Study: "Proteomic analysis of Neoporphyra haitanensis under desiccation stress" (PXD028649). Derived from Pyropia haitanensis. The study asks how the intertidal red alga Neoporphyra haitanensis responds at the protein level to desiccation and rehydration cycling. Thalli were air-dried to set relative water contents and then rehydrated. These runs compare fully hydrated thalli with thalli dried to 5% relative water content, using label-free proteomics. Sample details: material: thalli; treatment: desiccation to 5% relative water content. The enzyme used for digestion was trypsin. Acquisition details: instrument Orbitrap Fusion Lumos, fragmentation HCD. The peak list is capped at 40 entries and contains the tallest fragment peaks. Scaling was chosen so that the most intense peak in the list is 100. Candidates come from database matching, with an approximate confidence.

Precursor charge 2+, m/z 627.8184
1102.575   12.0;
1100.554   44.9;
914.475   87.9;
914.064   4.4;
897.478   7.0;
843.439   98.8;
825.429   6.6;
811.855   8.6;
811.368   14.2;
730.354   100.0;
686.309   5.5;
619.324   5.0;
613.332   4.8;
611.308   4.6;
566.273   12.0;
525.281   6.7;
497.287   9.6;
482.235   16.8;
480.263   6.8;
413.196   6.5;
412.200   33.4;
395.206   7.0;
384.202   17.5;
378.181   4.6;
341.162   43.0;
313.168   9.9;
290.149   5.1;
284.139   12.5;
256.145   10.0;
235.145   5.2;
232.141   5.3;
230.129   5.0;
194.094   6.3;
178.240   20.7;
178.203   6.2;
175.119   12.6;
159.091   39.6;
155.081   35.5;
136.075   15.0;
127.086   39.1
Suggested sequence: GPWALTFSYGR (prob. 0.99)
Calculated monoisotopic mass: 1253.6193 Da
Error: +2.3 ppm
Intensity explained: 82%
Neutral mass: 1253.622 Da
Marked peaks: [(127.086, "a2"), (136.075, "Imm-Y"), (155.081, "b2"), (159.091, "Imm-W"), (175.119, "y1"), (232.141, "y2"), (256.145, "int. PW-CO"), (284.139, "int. PW"), (313.168, "a3"), (341.162, "b3"), (378.181, "y3-NH3"), (384.202, "a4"), (395.206, "y3"), (412.200, "b4"), (482.235, "y4"), (497.287, "a5"), (525.281, "b5"), (730.354, "y6"), (825.429, "y7-H2O"), (843.439, "y7"), (914.475, "y8"), (1100.554, "y9")]